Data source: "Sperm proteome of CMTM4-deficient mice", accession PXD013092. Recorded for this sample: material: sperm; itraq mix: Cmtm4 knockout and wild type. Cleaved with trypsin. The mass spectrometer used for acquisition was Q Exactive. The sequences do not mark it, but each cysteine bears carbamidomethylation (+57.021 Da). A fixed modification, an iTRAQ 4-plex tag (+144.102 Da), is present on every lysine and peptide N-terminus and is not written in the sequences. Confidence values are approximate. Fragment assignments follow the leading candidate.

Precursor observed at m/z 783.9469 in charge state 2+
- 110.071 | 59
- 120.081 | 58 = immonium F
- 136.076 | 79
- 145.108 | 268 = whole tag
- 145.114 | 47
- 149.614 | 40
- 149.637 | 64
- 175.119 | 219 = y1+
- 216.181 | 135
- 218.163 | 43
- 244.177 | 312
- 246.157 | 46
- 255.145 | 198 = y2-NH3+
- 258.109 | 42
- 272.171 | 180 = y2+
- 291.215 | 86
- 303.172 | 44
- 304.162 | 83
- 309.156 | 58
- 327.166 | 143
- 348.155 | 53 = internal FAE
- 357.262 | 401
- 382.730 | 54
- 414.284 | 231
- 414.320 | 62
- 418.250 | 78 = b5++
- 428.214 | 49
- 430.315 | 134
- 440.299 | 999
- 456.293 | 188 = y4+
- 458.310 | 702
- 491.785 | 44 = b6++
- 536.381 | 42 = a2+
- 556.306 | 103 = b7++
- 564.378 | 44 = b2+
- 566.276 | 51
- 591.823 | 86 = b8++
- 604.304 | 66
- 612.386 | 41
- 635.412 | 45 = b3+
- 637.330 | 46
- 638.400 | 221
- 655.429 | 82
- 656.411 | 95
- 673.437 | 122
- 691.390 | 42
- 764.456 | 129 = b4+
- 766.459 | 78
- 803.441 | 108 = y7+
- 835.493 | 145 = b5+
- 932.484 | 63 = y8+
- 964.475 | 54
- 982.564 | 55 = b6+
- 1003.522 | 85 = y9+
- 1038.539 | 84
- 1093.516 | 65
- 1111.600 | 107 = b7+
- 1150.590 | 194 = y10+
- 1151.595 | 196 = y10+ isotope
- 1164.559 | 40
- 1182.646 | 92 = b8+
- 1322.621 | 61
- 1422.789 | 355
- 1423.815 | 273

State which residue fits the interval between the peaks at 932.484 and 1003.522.
Taking the difference yields 71.038, in agreement with alanine (A), residue mass 71.037.

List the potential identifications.
KFAEAFEAIPR 0.99

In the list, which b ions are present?
b2, b3, b4, b5, b6, b7 and b8.

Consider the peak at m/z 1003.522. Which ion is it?
The signal at m/z 1003.522 corresponds to y9+, namely the last 9 residues (AEAFEAIPR), charge 1+.

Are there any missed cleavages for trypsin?
1 altogether: after K1.

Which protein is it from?
T-complex protein 1 subunit theta (Cct8, P42932), residues 440 to 450 (shared; other genes: 1).